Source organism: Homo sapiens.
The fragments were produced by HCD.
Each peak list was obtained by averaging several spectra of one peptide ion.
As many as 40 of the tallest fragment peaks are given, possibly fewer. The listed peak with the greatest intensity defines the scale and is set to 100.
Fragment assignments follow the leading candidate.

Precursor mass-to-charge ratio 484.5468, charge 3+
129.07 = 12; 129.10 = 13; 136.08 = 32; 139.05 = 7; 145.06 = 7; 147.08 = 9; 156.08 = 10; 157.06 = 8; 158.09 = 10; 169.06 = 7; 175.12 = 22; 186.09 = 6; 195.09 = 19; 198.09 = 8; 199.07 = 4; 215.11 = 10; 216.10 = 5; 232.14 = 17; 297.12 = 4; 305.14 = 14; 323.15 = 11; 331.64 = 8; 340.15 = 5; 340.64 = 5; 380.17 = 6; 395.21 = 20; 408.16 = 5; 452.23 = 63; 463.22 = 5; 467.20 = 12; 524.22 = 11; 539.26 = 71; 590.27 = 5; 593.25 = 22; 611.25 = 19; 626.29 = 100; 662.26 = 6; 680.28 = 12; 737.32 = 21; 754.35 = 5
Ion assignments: 175.12 y1 +R, 232.14 y2 +G, 395.21 y3 +Y, 452.23 y4 +G, 539.26 y5 +S, 626.29 y6 +S, 754.35 y7 +Q, 186.09 b2 +GQ, 323.15 b3 +H, 380.17 b4 +G, 467.20 b5 +S, 524.22 b6 +G, 611.25 b7 +S, 215.11 y2-NH3, 737.32 y7-NH3, 169.06 b2-NH3, 305.14 b3-H2O, 593.25 b7-H2O, 297.12 b7-H2O++, 680.28 b8-H2O, 340.64 b8-H2O++, 158.09 a2, 145.06 int. GS, 195.09 int. HG, 198.09 int. SQ-H2O, 216.10 int. SQ, 136.08 immonium Y
Candidates:
- GQHGSGSSQSSGYGR: 99%
Mods: none
Theoretical neutral mass: 1450.6185 Da
Organism: Homo sapiens